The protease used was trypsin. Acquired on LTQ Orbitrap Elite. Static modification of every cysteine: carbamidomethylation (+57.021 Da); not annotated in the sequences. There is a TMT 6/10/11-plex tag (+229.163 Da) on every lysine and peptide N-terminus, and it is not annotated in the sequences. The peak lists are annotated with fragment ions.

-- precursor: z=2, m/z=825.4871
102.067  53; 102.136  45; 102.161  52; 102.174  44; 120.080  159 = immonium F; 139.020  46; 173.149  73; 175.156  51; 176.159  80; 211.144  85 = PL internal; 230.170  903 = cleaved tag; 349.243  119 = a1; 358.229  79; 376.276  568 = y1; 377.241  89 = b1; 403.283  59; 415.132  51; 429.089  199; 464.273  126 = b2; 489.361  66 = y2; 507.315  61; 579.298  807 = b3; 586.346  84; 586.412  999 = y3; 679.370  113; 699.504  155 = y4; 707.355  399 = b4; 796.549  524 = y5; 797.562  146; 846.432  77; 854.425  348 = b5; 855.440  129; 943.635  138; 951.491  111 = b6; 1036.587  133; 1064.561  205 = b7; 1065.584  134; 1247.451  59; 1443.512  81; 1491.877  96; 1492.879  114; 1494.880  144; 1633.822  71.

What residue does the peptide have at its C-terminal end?
Lysine, written K.

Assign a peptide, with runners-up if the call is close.
FSDQFPLPLK
Estimated confidence: confident
Alternative assignments: none found

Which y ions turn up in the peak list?
y1, y2, y3, y4 and y5.

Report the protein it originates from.
Transportin-1 (Tnpo1, F1LQP9), residues 858 to 867.

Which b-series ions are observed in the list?
b1, b2, b3, b4, b5, b6 and b7.